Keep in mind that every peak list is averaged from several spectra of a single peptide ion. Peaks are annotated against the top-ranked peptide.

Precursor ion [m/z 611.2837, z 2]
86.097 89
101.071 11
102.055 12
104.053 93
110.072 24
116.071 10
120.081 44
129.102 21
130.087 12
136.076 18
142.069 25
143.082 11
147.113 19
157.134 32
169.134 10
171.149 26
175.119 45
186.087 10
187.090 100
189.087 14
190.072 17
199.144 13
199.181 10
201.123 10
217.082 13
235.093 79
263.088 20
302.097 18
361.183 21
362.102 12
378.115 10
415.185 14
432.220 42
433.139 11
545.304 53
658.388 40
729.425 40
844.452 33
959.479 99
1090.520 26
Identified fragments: 175.119 = y1 +R; 361.183 = y3 +GE; 432.220 = y4 +A; 545.304 = y5 +L; 658.388 = y6 +L; 729.425 = y7 +A; 844.452 = y8 +D; 959.479 = y9 +D; 1090.520 = y10 +M; 263.088 = b2 +MM; 378.115 = b3 +D; 235.093 = a2; 302.097 = internal-DDA; 362.102 = internal-MDD; 415.185 = internal-DDAL; 433.139 = internal-MDDA; 86.097 = imm(L/I); 102.055 = imm(E); 104.053 = imm(M)
Leading candidate: MMDDALLAGER (confidence 99%)
Modified residues: none
Formula: C49H84N14O18S2
Protein match: Glutamate/aspartate import solute-binding protein (gltI, P37902)
Protein positions: 203-213
Organism: Escherichia coli

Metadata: Organism: Escherichia coli. The peptide ions were fragmented by HCD.